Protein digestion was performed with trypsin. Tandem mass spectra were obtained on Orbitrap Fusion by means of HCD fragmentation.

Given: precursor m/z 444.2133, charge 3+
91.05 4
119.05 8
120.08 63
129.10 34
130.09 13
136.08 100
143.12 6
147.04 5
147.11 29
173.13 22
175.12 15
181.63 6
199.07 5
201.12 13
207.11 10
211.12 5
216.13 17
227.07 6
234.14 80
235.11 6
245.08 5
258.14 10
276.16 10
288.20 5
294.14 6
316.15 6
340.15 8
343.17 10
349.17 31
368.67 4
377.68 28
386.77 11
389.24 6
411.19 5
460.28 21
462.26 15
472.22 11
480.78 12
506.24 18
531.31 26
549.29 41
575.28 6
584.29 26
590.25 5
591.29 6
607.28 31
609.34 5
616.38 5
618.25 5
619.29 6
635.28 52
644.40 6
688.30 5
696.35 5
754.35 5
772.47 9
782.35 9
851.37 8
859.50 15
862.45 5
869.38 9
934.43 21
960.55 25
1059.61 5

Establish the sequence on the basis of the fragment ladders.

Taking the precursor at m/z 444.2133 with its charge of 3+, we get a neutral mass of 1329.618 Da.

The y ions, taken from the C-terminus, build up from water plus a proton (19.018):
y1 147.11: +128.09 = K
y2 234.14: +87.03 = S
y3 349.17: +115.03 = D
y4 462.26: +113.09 = L/I
y5 549.29: +87.03 = S
y6 696.35: +147.06 = F
Whole peptide (MH+) minus the last y ion: 634.28 = a stretch of undetermined residues

b fragments, read from the N-terminus, starting with one proton (1.007):
b2 235.11: +234.10 = tentatively A + Y, or F + S, or H + P, order unknown
b4 506.24: +271.13 = tentatively D + R, order unknown
b5 635.28: +129.04 = E
b6 782.35: +147.07 = F
b7 869.38: +87.03 = S

That gives (234.10 Da)(271.13 Da)EFSLDSK; these steps do not settle the rest. Read L as L or I.

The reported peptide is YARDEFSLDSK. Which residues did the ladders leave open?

234.10: YA, 234.100 by calculation
271.13: RD, 271.128 by calculation
Peptide mass: 1329.620 Da (calculated).

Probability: 0.99
Peaks accounted for: imm(F) 120.08; y1-H2O+ 129.10; y1-NH3+ 130.09; imm(Y) 136.08; y1+ 147.11; SL-CO internal 173.13; SL internal 201.12; a2+ 207.11; y2-H2O+ 216.13; y2+ 234.14; b2+ 235.11; SLD internal 316.15; ARD internal 343.17; y3+ 349.17; y4+ 462.26; ARDE internal 472.22; b4+ 506.24; y5+ 549.29; y10-H2O++ 575.28; y10++ 584.29; a5+ 607.28; b5-NH3+ 618.25; b5+ 635.28; y6+ 696.35; a6+ 754.35; b6+ 782.35; b7-H2O+ 851.37; b7+ 869.38
Probably mixed in: EDLAALEK (2+, m/z 444.74): b2+ 245.08; y2+ 276.16; y3+ 389.24; y4+ 460.28; y5+ 531.31; y6+ 644.40